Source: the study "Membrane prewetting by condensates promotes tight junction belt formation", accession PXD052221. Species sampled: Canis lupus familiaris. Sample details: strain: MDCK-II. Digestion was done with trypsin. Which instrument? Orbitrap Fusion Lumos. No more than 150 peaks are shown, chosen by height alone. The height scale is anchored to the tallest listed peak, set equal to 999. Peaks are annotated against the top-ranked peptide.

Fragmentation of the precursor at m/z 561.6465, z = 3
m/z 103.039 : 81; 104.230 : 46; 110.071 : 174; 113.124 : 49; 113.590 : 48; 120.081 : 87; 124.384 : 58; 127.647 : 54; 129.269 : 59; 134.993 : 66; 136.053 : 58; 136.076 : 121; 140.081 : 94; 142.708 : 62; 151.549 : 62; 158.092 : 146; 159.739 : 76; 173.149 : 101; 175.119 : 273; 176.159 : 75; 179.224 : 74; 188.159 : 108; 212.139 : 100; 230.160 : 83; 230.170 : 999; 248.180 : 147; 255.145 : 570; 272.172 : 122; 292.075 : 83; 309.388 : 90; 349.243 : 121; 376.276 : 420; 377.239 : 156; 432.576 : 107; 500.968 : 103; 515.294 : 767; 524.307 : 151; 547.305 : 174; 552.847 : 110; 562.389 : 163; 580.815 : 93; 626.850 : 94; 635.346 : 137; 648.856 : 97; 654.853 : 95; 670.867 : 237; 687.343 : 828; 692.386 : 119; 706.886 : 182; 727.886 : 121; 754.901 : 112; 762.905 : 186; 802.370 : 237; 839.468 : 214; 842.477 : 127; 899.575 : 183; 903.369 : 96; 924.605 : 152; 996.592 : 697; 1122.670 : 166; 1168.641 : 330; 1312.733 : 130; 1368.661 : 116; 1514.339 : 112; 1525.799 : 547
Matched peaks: 120.081 -> Imm-F; 158.092 -> y1-NH3; 175.119 -> y1; 230.170 -> intact tag; 255.145 -> y2-NH3; 272.172 -> y2; 349.243 -> a1; 377.239 -> b1; 515.294 -> y5; 524.307 -> b2; 635.346 -> b7^2; 670.867 -> b8^2; 687.343 -> y7; 802.370 -> y8; 996.592 -> b4; 1168.641 -> b6
ID: [TMT6plex]-FFK[TMT6plex]N[Deamidated]GDTAAPR
Certainty: firm
Not ruled out: n/a
Molecular formula: C71[13C]8H121N17[15N]2O21
Theoretical neutral mass: 1681.9194 Da
Precursor error: -1.0 ppm
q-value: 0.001
Protein: Protein disulfide-isomerase (P4HB, A0A8C0RUF5)
Position in protein: 106-116
Order not shown by the fragments: G5-D6